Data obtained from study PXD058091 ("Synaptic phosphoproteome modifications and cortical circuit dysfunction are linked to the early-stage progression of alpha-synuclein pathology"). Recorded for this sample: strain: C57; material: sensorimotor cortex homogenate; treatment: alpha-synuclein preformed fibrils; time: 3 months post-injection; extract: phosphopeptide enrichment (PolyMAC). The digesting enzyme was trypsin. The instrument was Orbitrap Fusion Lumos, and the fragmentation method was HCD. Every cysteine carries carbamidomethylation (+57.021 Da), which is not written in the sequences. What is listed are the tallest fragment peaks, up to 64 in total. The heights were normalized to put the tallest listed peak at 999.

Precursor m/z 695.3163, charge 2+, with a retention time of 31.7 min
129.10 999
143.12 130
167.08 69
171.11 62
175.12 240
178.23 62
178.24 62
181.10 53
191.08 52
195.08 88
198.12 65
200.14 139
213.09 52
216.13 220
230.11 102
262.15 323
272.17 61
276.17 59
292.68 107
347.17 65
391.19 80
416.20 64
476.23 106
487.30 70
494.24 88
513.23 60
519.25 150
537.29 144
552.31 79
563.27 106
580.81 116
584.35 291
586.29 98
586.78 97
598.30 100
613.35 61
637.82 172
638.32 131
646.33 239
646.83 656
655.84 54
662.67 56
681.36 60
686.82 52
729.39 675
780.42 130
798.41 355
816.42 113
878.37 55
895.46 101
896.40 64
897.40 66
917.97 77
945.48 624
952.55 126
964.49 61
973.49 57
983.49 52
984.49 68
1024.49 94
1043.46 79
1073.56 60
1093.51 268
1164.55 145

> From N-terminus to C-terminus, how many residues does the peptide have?
The peptide is 11 residues long.

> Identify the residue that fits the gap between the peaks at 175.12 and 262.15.
The gap is 87.03, which matches serine (S), residue mass 87.03.

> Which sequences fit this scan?
MSKFS(+79.97)PIQESR
P(correct): 0.99
Other candidates: none

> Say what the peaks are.
y_6 729.39; y_8-H3PO4 945.48; y_7-H3PO4 798.41; y_2 262.15; y_1 175.12; precursor-H3PO4^2 646.33; SK internal 216.13; y_4 519.25; y_9-H3PO4^2 537.29; y_10-H3PO4^2 580.81; b_5-H3PO4 563.27; b_4-H2O 476.23; b_4 494.24; y_3 391.19; y_8 1043.46; SK-H2O internal 198.12; b_3 347.17; y_8-H2O^2 513.23; y_9-H3PO4 1073.56; KF internal 276.17; y_7-H2O 878.37; a_2 191.08

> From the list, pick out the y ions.
y1, y2, y3, y4, y6 and y8.

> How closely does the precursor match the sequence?
theoretical_mz=695.3153; error=+1.5 ppm.